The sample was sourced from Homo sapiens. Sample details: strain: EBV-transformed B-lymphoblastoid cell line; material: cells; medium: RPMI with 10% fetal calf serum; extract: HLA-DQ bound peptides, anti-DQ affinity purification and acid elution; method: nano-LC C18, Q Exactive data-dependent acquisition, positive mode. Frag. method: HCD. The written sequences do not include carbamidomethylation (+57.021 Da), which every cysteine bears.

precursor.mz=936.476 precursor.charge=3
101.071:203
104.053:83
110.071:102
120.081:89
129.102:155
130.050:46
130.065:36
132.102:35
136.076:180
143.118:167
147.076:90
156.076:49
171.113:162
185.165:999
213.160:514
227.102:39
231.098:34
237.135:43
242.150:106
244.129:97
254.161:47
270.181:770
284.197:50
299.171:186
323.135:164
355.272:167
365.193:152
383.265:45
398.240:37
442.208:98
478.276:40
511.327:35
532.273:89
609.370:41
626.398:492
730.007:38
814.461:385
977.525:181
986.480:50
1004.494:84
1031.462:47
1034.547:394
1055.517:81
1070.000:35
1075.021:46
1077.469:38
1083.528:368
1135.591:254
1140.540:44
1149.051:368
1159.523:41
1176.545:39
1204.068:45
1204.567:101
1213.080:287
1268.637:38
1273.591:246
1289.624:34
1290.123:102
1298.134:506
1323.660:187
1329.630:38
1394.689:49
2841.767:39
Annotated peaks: y1 +L (132.102); y5 (626.398); y7 +GM (814.461); y8 +Y (977.525); y9 +G (1034.547); y10 +T (1135.591); y12 +GM (1323.660); y13 +A (1394.689); y19++ (1004.494); y21++ +GT (1083.528); y22++ +M (1149.051); y23++ +Q (1213.080); y25++ +GL (1298.134); b2 +VI (213.160); b3 +G (270.181); b4 +L (383.265); b5 +Q (511.327); y5-NH3 (609.370); y21-NH3++ (1075.021); y22-NH3++ (1140.540); y23-H2O++ (1204.068); y23-NH3++ (1204.567); y25-NH3++ (1289.624); b13-NH3 (1268.637); a2 (185.165); a4 (355.272); IG-CO internal (143.118); IG internal (171.113); LQ internal (242.150); PR internal (254.161); IGL internal (284.197); GLQ internal (299.171); imm(Q) (101.071); imm(M) (104.053); imm(Y) (136.076); y25-NH3++ iso1 (1290.123)
First choice: VIGLQMGTNRGASQAGMTGYGMPRQIL
How sure: 0.99
Not ruled out: none in contention
Mods: none
Elemental formula: C118H199N37O36S3
Bonds covered: 14 of 26
From protein: Transgelin-2 (TAGLN2, P37802)
Protein's organism: Homo sapiens